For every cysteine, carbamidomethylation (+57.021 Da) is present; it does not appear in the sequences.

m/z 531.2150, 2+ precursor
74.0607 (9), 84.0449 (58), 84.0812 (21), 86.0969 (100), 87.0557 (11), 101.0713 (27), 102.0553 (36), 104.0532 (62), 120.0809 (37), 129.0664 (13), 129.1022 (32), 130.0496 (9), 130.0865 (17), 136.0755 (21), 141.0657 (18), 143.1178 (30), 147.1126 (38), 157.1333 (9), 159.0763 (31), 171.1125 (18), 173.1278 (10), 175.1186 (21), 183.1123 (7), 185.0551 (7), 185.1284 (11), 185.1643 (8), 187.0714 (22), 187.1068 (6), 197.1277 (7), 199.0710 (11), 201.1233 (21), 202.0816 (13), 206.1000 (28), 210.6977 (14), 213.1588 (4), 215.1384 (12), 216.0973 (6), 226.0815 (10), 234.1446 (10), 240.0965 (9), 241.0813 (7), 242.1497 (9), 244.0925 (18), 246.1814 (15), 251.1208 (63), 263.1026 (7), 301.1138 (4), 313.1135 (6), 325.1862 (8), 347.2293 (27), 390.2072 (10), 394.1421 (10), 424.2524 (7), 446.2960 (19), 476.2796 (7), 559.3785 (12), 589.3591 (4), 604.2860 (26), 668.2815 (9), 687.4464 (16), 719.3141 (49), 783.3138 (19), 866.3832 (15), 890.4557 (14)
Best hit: MFDMM[Oxidation]SQR (prob. 65%) or MFDM[Oxidation]MSQR (prob. 35%)
Positional isomers that this scan does not fully resolve.
Precursor neutral mass: 1060.415 Da
Annotation (first sequence):
immonium Q-NH3: 84.0449
immonium Q: 101.0713
immonium M: 104.0532
immonium F: 120.0809
y(1): 175.1186
a(2): 251.1208
y(3): 390.2072
b(3): 394.1421
y(5)-CH4SO: 604.2860
y(5): 668.2815
y(6)-CH4SO: 719.3141
y(6): 783.3138
y(7)-CH4SO: 866.3832

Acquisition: Fecal proteins reduced (DTT), alkylated (iodoacetamide), SP3 bead clean-up, trypsin digestion, two peptide elution fractions; nanoLC on Acclaim PepMap C18 coupled via TriVersa NanoMate to Q Exactive HF, full MS 350-1550 m/z at 120,000 resolution, label-free. Recorded for this sample: organism: human gut metagenome; material: feces; clinical group: idiopathic REM sleep behaviour disorder. The enzyme used for digestion was trypsin. Instrument | Q Exactive HF.